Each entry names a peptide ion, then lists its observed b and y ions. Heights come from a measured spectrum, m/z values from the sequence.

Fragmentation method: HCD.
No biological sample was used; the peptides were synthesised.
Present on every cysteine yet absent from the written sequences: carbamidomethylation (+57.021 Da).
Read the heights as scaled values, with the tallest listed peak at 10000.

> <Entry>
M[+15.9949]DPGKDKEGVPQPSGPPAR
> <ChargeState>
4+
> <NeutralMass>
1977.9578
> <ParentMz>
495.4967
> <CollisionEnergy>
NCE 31
m/z       I         Annotation
-----------------------------
175.119   1611      y1
220.634   1628      y4^2
263.070   5391      b2
341.188   5010      y7^2
343.209   3582      y3
390.854   1450      b11^3
433.540   616       b12^3
440.262   4128      y4
497.283   8276      y5
537.250   3804      b10^2
584.315   4417      y6
585.777   1583      b11^2
649.806   2693      b12^2
681.368   10000     y7
1073.493  1285      b10

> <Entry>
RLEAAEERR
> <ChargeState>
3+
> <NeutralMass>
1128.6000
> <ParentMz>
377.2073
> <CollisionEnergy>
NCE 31
m/z       I         Annotation
-----------------------------
166.114   4734      y2^2
175.119   8149      y1
230.635   10000     y3^2
270.192   725       b2
366.193   3232      y6^2
399.235   4844      b3
430.715   780       y7^2
470.272   3589      b4
487.257   6387      y8^2
541.309   2231      b5
670.352   3579      b6
799.394   817       b7

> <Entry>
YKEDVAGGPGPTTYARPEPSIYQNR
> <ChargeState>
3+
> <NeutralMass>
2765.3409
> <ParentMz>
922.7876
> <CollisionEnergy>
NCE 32
m/z       I         Annotation
-----------------------------
175.119   698       y1
292.166   1759      b2
421.208   1064      b3
536.235   1208      b4
630.328   224       y10^2
635.304   626       b5
706.341   588       b6
747.378   208       y12^2
763.362   266       b7
797.902   241       y13^2
820.384   586       b8
877.453   1272      y7
896.952   684       y15^2
917.436   318       b9
925.463   424       y16^2
973.990   3494      y17^2
1002.500  3081      y18^2
1031.011  7852      y19^2
1066.530  10000     y20^2
1103.548  1024      y9
1116.064  3003      y21^2
1173.577  3477      y22^2
1238.099  4390      y23^2

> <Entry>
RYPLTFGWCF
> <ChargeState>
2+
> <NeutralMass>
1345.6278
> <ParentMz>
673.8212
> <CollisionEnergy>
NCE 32
m/z       I         Annotation
-----------------------------
166.086   2247      y1
320.172   1610      b2
326.117   9072      y2
389.716   104       b6^2
418.227   513       b7^2
511.266   529       b8^2
512.196   477       y3
530.309   1974      b4
569.218   106       y4
591.282   668       b9^2
631.356   2759      b5
716.286   156       y5
778.425   3103      b6
835.446   10000     b7
1021.525  9204      b8
1027.471  304       y8
1181.556  1329      b9

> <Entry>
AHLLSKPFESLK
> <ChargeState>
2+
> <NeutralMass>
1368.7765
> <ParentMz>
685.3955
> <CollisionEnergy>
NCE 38
m/z       I         Annotation
-----------------------------
147.113   1317      y1
209.103   10000     b2
260.197   374       y2
322.187   5225      b3
347.229   934       y3
435.271   466       b4
581.348   85        y10^2
623.340   335       y5
649.877   207       y11^2
720.393   4060      y6
848.488   648       y7
935.520   1266      y8
1048.604  1367      y9
1161.688  980       y10

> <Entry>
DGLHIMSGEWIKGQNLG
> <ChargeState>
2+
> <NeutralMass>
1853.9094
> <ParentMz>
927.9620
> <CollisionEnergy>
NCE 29
m/z       I         Annotation
-----------------------------
189.123   459       y2
286.140   473       b3
303.166   799       y3
423.199   9185      b4
536.283   5767      b5
616.341   10000     y6
667.323   2396      b6
729.425   1081      y7
754.355   1392      b7
776.882   2180      b14^2
785.396   2032      y14^2
811.377   740       b8
833.904   1045      b15^2
870.448   1305      y16^2
890.446   1460      b16^2
915.505   964       y8
940.419   2177      b9
1101.569  1089      y10
1126.499  2003      b10
1188.601  1401      y11
1239.583  2406      b11
1319.641  2274      y12
1432.725  484       y13

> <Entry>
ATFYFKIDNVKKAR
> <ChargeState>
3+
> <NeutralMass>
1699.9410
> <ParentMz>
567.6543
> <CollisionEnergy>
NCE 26
m/z       I         Annotation
-----------------------------
173.092   3141      b2
175.119   603       y1
246.156   319       y2
251.677   542       y4^2
301.211   484       y5^2
320.160   734       b3
358.232   2500      y6^2
374.251   1502      y3
415.746   636       y7^2
472.288   1685      y8^2
483.224   592       b4
502.346   1870      y4
536.335   4342      y9^2
550.774   147       b9^2
601.414   154       y5
609.870   10000     y10^2
630.292   176       b5
691.401   9858      y11^2
715.457   413       y6
728.403   84        b12^2
763.922   142       b13^2
764.935   10000     y12^2
815.459   946       y13^2
830.484   571       y7
871.471   111       b7
943.568   629       y8
986.498   496       b8
1071.663  145       y9
1100.541  318       b9
1199.609  154       b10

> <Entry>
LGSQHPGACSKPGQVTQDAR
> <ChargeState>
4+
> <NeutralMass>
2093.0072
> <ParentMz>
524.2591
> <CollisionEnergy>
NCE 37
m/z       I         Annotation
-----------------------------
171.113   1168      b2
175.119   978       y1
246.156   8813      y2
361.183   738       y3
469.226   171       b14^3
486.249   1503      y9^2
489.242   973       y4
523.262   417       b5
524.591   645       y15^3
550.296   326       y10^2
570.278   186       y16^3
590.289   2612      y5
593.812   232       y11^2
660.982   613       y19^3
673.828   299       y12^2
689.358   1747      y6
709.346   535       y13^2
737.857   1298      y14^2
786.383   5967      y15^2
817.416   448       y7
874.438   2019      y8
971.490   10000     y9
1099.585  331       y10
1186.617  563       y11
1474.707  195       y14